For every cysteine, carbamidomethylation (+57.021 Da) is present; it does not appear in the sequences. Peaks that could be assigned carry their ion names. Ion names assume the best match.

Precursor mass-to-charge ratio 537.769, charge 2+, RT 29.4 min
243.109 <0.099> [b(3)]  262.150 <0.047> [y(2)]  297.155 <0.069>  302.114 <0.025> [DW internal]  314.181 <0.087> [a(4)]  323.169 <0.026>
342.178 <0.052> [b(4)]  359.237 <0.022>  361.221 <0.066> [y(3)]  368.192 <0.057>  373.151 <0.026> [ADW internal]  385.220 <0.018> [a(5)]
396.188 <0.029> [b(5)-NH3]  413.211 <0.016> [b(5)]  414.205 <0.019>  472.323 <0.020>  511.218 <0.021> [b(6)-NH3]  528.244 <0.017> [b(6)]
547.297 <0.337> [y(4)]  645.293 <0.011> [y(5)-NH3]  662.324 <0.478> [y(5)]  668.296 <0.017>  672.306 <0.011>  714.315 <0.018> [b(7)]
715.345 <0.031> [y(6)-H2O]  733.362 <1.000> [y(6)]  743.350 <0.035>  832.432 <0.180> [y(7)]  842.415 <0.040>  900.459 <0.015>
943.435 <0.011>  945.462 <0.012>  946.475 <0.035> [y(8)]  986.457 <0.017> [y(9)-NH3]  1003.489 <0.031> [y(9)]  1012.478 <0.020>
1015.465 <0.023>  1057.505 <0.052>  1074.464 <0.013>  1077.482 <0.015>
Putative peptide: AGNVADWVSR
ID confidence: 0.99
Elemental formula: C46H71N15O15; Bonds covered: 8 of 9; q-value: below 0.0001

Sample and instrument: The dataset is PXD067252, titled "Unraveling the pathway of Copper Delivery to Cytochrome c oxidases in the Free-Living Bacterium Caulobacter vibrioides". The analysed material came from Caulobacter vibrioides NA1000. Sample conditions: strain: NA1000; material: whole cells. Digestion: trypsin. The mass spectrometer was timsTOF Pro.